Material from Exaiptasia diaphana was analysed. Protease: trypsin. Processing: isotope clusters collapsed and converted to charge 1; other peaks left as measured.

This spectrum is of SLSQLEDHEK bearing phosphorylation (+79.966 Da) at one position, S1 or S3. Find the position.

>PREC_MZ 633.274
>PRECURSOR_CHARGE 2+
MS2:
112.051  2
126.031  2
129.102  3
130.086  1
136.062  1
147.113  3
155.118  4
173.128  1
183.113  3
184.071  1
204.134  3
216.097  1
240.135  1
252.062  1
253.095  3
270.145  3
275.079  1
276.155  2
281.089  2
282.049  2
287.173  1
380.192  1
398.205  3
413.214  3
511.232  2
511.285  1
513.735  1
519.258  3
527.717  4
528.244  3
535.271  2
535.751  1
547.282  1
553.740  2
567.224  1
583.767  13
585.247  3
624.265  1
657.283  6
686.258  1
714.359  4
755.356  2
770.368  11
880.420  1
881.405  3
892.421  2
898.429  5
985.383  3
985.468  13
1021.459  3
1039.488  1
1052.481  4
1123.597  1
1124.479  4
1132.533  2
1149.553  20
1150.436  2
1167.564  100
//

The site is S1, and the peptide is written S(+79.97)LSQLEDHEK. Placement on S1 fits b2 at 281.089 and y8 at 985.468; placement on S3 does not.

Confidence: 0.99
Labelled peaks: y1 at 147.113, y2 at 276.155, y3 at 413.214, y4 at 528.244, y5 at 657.283, y6 at 770.368, y7 at 898.429, y8 at 985.468, b2 at 281.089, y1-H2O at 129.102, y1-NH3 at 130.086, y7-H2O at 880.420, y7-NH3 at 881.405, b2-H3PO4 at 183.113, b3-H3PO4 at 270.145, b4-H3PO4 at 398.205, b5-H3PO4 at 511.285, b7-H3PO4 at 755.356, b8-H3PO4 at 892.421, b9-H3PO4 at 1021.459, b9-H3PO4(2+) at 511.232, a2 at 253.095, prec-H2O(2+) at 624.265